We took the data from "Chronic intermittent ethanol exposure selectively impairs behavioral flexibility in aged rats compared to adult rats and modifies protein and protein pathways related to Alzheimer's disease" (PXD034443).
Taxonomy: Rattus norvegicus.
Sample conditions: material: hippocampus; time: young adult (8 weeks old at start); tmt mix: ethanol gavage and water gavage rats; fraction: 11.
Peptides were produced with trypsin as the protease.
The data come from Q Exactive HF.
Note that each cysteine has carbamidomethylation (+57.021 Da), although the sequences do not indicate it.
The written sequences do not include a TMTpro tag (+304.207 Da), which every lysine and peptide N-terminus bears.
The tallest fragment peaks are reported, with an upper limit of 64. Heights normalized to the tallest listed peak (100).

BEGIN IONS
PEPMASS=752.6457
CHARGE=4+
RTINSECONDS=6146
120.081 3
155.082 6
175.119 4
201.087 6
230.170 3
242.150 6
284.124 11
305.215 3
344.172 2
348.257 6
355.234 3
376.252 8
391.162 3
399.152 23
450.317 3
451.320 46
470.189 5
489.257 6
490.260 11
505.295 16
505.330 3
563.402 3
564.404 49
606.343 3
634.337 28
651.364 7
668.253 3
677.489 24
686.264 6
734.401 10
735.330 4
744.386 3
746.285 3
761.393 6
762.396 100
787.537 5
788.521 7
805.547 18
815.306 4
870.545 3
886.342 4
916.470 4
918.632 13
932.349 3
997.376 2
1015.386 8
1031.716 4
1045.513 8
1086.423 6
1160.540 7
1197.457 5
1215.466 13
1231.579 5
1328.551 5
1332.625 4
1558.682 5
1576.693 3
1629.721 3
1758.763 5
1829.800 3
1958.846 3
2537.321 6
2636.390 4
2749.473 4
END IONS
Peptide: AEEQPGEDATDEAEAEIIQLLK 0.99
Modified residues: only the fixed ones
Formula: C117[13C]14H213N27[15N]4O48
Backbone bonds with an ion: 16 of 21
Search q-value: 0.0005
From protein: Tetratricopeptide repeat protein 19, mitochondrial (Ttc19, D4A6D7)
Organism: Rattus norvegicus
Precursor neutral mass: 3006.554 Da
Order not fixed by the main ion series: P5-G6, D11-E12, A13-E16
Peak labels:
mz,ion
155.08,int(PG)
201.09,int(EA)
242.15,int(IQ)
284.12,int(PGE)
305.22,intact tag
348.26,a1
355.23,int(IIQ)
376.25,b1
399.15,int(PGED)
451.32,y1
470.19,int(PGEDA)
505.30,b2
564.40,y2
606.34,a3
634.34,b3
677.49,y3
734.40,a4
744.39,b4-H2O
762.40,b4
787.54,y4-H2O
788.52,y4-NH3
805.55,y4
916.47,b6
918.63,y5
1031.72,y6
1045.51,b7
1160.54,b8
1231.58,b9
1332.63,b10
1558.68,b12-H2O
1576.69,b12
1629.72,b13-H2O
1758.76,b14-H2O
1829.80,b15-H2O
1958.85,b16-H2O